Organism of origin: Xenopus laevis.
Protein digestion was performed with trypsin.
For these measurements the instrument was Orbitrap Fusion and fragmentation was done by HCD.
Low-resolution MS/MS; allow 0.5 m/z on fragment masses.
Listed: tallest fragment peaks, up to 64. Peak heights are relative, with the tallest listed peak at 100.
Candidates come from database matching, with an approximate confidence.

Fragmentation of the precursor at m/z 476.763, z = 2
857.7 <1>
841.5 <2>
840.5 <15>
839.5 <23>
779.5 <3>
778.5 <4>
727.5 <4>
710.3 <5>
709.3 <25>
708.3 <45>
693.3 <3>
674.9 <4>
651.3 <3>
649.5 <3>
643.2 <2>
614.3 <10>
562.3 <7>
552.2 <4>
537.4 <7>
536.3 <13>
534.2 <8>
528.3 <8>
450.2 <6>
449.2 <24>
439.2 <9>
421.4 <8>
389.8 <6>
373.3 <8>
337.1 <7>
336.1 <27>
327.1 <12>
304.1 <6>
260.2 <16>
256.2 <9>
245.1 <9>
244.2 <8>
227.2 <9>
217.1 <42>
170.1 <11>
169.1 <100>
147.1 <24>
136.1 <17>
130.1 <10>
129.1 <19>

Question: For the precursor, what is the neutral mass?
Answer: The calculation (m/z − 1.00728) × 2 returns 951.511 Da.

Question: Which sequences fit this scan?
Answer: LMGDYLLK (very strong)

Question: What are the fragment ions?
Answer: 147.1 -> y1, 260.2 -> y2, 373.3 -> y3, 536.3 -> y4, 651.3 -> y5, 708.3 -> y6, 839.5 -> y7, 245.1 -> b2, 693.3 -> b6, 129.1 -> y1-H2O, 227.2 -> b2-H2O, 562.3 -> b5-H2O, 217.1 -> a2, 552.2 -> a5, 778.5 -> a7, 136.1 -> imm(Y), 709.3 -> y6 isotope, 840.5 -> y7 isotope

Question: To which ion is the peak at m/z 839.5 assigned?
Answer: Ion: y7. m/z: 839.5. Corresponds to the last 7 residues (MGDYLLK), charge 1+.